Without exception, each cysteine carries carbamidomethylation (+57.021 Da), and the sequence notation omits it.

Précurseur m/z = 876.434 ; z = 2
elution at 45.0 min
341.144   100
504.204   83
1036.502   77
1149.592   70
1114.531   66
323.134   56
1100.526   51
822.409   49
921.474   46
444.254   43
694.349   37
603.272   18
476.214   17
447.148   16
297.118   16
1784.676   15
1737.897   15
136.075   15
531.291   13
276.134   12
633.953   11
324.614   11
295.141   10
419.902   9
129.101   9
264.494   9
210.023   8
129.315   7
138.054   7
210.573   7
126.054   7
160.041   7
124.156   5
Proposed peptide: [-17.0265]-QTQYVLDVQYSPTAR - 0.99
Modifications: cyclisation to pyroglutamate on the N-terminus
Molecular formula: C78H118N20O26
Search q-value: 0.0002
Neutral mass: 1750.853 Da
Order not shown by the fragments: Q1-Q3, P12-R15
Matched peaks: imm(Y) (136.075), b3-H2O+ (323.134), b3+ (341.144), y4+ (444.254), a4+ (476.214), b4+ (504.204), y5+ (531.291), b5+ (603.272), y6+ (694.349), y7+ (822.409), y8+ (921.474), y9+ (1036.502), y10+ (1149.592)

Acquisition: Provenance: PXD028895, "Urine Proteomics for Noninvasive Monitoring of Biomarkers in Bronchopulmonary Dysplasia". The sample is from Homo sapiens. The digesting enzyme was trypsin. Instrument: Q Exactive, HCD.